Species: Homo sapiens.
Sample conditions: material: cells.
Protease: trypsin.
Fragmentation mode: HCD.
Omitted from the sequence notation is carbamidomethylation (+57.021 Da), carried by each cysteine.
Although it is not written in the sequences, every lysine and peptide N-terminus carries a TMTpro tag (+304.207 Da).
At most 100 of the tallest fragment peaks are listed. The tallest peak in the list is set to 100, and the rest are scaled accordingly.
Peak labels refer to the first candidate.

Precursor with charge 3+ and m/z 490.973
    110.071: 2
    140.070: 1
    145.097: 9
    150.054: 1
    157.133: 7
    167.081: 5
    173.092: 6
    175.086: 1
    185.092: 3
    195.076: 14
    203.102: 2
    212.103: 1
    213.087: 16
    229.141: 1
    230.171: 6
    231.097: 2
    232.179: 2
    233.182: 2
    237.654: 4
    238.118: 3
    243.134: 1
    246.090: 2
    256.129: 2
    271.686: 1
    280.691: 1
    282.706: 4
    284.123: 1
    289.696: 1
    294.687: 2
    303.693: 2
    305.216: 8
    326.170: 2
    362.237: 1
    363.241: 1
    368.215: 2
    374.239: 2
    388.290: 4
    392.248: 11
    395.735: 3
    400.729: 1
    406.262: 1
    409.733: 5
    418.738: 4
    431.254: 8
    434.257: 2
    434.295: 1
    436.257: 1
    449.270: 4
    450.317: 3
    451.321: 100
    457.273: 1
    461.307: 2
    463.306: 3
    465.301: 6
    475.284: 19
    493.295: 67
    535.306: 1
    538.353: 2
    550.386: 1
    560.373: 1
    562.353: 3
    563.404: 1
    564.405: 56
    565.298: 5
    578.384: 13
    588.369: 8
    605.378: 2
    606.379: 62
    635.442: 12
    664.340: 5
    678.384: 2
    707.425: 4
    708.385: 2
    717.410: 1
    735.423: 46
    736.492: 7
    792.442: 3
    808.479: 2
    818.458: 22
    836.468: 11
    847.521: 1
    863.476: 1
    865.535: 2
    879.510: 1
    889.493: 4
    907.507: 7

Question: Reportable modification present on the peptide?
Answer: No, there is none to report.

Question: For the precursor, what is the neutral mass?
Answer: The expression (m/z − 1.00728) × 3 evaluates to 1469.897 Da.

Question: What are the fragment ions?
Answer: y1 +K = 451.321; y2 +L = 564.405; y2^2+ = 282.706; y3 +A = 635.442; y4 +T = 736.492; y5 +E = 865.535; b1 +S = 392.248; b2 +T = 493.295; b3 +I = 606.379; b4 +E = 735.423; b5 +T = 836.468; b6 +A = 907.507; y1-NH3 = 434.295; y5-H2O = 847.521; b2-H2O = 475.284; b3-H2O = 588.369; b4-H2O = 717.410; b5-H2O = 818.458; b6-H2O = 889.493; a2 = 465.301; a3 = 578.384; a4 = 707.425; a5 = 808.479; a6 = 879.510; int(TA-CO) = 145.097; int(TA) = 173.092; int(ET-CO) = 203.102; int(ET-H2O) = 213.087; int(ET) = 231.097; int(IE) = 243.134; cleaved tag = 305.216

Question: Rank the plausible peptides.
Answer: {"STIETALK": "99%"}

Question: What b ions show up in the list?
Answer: b1, b2, b3, b4, b5 and b6.

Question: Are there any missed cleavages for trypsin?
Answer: Missed sites: 0.

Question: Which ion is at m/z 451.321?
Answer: The peak at m/z 451.321 is the ion y1, which here means the last residue (K), charge 1+.